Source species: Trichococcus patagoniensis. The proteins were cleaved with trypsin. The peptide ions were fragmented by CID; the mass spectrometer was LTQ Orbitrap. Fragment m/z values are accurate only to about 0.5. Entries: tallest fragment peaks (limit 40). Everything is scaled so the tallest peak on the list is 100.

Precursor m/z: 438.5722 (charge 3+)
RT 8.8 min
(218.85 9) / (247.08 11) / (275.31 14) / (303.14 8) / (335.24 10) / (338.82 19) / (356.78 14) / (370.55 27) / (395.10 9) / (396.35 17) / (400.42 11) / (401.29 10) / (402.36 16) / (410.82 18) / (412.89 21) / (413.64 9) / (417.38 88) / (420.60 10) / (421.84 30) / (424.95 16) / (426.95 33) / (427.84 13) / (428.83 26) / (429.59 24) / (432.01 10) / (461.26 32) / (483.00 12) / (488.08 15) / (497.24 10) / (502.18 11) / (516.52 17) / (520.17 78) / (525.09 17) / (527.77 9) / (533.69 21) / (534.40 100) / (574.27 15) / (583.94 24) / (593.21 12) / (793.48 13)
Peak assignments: 275.31 -> y2 +KK; 461.26 -> y4 +AD; 574.27 -> y5 +I; 534.40 -> y9++; 356.78 -> y9+++; 583.94 -> y10++ +V; 247.08 -> b2 +FV; 335.24 -> b5++ +KM(ox)M(ox); 370.55 -> b6++ +A; 426.95 -> b7++ +I; 520.17 -> b9++ +AD
Peptide: FVKM(ox)M(ox)AIADKK
How sure: 0.99
Modifications: oxidation on M4 and oxidation on M5
Molecular formula: C58H100N14O16S2
Matched intensity: 42%
Backbone bonds with an ion: 6 of 10
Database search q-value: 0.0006
Protein's organism: Trichococcus patagoniensis
Observed mass: 1312.695 Da